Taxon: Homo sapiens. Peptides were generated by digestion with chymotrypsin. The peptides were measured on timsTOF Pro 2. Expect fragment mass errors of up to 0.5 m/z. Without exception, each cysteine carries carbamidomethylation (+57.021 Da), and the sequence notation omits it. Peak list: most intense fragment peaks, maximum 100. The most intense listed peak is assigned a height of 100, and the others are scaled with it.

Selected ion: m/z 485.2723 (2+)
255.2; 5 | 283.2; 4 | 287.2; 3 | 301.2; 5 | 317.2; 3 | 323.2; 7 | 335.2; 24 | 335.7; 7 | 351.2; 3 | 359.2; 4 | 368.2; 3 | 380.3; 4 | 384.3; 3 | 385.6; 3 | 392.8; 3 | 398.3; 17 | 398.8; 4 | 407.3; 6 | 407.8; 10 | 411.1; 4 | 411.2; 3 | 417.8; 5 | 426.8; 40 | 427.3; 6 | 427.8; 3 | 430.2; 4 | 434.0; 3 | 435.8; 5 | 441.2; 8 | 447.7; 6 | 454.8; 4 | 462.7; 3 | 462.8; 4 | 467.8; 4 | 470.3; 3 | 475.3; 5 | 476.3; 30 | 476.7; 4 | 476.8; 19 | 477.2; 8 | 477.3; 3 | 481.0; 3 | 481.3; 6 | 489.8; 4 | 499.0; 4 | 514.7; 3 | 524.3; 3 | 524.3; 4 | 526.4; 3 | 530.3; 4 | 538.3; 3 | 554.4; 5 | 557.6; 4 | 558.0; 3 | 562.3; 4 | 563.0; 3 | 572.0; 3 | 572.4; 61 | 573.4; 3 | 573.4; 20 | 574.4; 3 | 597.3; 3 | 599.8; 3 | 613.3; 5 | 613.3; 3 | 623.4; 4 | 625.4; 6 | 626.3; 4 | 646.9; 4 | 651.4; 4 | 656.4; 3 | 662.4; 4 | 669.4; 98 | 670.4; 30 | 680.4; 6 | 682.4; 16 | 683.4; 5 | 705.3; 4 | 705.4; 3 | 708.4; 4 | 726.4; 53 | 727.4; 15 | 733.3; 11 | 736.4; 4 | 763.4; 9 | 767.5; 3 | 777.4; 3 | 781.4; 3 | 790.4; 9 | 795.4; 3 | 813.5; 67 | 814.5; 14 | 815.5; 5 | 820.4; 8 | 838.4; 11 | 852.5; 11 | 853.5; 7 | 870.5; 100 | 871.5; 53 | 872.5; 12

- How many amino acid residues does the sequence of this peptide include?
  Number of residues: 11.

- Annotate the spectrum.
  475.3: y(5); 572.4: y(6) +P; 669.4: y(7) +P; 335.2: y(7)++; 726.4: y(8) +G; 813.5: y(9) +S; 870.5: y(10) +G; 301.2: b(4); 398.3: b(5) +P; 623.4: b(7) +PK; 680.4: b(8) +G; 781.4: b(9) +T; 838.4: b(10) +G; 554.4: y(6)-H2O; 651.4: y(7)-H2O; 708.4: y(8)-H2O; 795.4: y(9)-H2O; 852.5: y(10)-H2O; 283.2: b(4)-H2O; 662.4: b(8)-H2O; 763.4: b(9)-H2O; 820.4: b(10)-H2O; 476.3: p-H2O++; 573.4: y(6) 13C; 670.4: y(7) 13C; 727.4: y(8) 13C; 814.5: y(9) 13C; 871.5: y(10) 13C

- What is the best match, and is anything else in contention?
  VGSGPPKGTGL
Conf.: near certain

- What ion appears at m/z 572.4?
  m/z 572.4, ion y(6), the last 6 residues (PKGTGL), charge 1+.